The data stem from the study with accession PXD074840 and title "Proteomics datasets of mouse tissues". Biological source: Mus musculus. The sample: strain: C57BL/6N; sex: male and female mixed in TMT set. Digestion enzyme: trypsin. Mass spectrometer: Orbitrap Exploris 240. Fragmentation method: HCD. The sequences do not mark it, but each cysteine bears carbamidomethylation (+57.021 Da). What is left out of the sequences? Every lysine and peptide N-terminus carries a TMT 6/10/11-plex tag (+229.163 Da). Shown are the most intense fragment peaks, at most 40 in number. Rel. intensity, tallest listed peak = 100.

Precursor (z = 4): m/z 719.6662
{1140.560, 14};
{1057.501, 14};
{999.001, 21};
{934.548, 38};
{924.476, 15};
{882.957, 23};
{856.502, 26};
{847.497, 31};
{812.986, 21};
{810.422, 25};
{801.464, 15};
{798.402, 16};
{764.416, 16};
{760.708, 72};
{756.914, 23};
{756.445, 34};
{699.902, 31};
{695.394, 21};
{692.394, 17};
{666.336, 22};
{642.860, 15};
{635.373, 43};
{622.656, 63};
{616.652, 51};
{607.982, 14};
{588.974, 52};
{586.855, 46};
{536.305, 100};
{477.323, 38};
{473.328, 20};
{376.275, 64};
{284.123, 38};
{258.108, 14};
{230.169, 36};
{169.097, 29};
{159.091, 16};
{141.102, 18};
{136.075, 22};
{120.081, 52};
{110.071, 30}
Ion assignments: 230.169 is intact tag; 376.275 is y(1); 477.323 is y(2); 586.855 is b(7)^2; 695.394 is y(4); 699.902 is b(9)^2; 756.445 is b(10)^2; 810.422 is y(5); 812.986 is b(11)^2; 847.497 is b(12)-H2O^2; 856.502 is b(12)^2; 934.548 is b(14)^2
ID: GQTEGKIPELLSVGVVDSMTK [99%]
Mods: only the fixed ones; Calculated monoisotopic mass: 2874.6345 Da; Mass error: +0.4 ppm; Bond coverage: 10 of 20; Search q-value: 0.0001; From protein: Leukocyte elastase inhibitor A (Serpinb1a, Q9D154); Protein positions: 138-158; Species: Mus musculus; Neutral mass: 2874.636 Da; Order not shown by the fragments: G1-I7, P8-E9, V13-G14, S18-M19